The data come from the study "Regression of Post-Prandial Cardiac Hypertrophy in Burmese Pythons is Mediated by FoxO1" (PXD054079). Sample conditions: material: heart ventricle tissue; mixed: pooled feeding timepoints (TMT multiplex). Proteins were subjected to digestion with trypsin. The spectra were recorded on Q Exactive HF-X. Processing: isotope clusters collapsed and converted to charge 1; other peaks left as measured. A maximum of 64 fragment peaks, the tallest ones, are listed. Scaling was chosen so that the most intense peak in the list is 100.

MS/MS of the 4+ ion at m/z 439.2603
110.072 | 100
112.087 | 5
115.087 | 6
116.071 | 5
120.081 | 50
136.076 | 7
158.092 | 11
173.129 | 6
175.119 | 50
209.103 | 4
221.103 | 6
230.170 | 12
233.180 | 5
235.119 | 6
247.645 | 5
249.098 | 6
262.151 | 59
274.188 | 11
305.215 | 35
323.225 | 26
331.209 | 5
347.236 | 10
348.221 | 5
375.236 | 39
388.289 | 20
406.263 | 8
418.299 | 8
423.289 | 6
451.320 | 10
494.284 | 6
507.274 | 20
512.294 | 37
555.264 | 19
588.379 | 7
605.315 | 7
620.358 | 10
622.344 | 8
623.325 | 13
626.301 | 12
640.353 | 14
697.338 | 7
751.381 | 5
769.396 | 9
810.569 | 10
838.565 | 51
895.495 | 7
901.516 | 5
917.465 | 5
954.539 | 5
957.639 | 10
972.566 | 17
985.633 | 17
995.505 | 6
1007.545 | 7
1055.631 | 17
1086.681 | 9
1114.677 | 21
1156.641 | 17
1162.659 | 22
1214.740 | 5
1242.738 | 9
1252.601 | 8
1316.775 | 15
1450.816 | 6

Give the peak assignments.
175.119 y1+, 274.188 y2+, 375.236 y3+, 512.294 y4+, 640.353 y5+, 769.396 y6+, 406.263 b1+, 838.565 b2+, 985.633 b3+, 1114.677 b4+, 1242.738 b5+, 494.284 b7+++, 158.092 y1-NH3+, 247.645 y4-H2O++, 622.344 y5-H2O+, 623.325 y5-NH3+, 751.381 y6-H2O+, 810.569 a2+, 957.639 a3+, 1086.681 a4+, 1214.740 a5+, 110.072 imm. H, 112.087 imm. R-NH3, 120.081 imm. F, 305.215 intact tag

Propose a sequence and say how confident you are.
(tmtpro)-TK(tmtpro)FEQHTVR [99%]

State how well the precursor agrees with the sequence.
The m/z calculates to 439.2606, so the error is -0.6 ppm.

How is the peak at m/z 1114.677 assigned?
It is b4+ at m/z 1114.677: the first 4 residues (TKFE), charge 1+.